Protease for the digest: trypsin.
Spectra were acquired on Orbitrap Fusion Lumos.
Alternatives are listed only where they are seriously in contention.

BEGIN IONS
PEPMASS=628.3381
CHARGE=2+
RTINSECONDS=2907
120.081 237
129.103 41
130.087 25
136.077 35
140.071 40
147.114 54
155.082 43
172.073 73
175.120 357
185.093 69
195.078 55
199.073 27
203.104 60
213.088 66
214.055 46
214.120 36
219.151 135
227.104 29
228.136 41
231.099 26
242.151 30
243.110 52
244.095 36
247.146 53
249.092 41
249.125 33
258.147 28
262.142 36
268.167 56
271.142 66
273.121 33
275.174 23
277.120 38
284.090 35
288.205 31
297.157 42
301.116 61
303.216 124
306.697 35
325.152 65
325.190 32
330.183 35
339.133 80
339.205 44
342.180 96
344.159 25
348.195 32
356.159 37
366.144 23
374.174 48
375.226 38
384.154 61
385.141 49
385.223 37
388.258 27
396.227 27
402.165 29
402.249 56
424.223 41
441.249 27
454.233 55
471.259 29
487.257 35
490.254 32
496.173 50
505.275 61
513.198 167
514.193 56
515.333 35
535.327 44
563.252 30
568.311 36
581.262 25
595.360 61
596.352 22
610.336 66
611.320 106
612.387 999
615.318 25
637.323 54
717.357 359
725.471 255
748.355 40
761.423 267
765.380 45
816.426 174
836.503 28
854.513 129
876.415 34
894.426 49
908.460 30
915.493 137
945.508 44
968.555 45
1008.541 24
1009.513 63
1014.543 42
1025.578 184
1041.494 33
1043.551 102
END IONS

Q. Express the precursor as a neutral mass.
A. 1254.662 Da, which is the difference m/z − 1.00728 multiplied by 2.

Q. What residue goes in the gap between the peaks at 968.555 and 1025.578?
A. Spacing 57.023 -> glycine (G), residue mass 57.021.

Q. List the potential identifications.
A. ETGNELPINLR
Certainty: very strong, 99%

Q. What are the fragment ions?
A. y1 at 175.120 | a2 at 203.104 | b2-H2O at 213.088 | b2 at 231.099 | int TGN at 273.121 | y2 at 288.205 | int GNE at 301.116 | y5 2+ at 306.697 | int PIN at 325.190 | b4-H2O at 384.154 | b4-NH3 at 385.141 | y3-NH3 at 385.223 | b4 at 402.165 | y3 at 402.249 | int NELP at 454.233 | b5-H2O at 513.198 | y4 at 515.333 | y5-NH3 at 595.360 | y5 at 612.387 | y6 at 725.471 | y7-H2O at 836.503 | y7 at 854.513 | y8 at 968.555 | y9 at 1025.578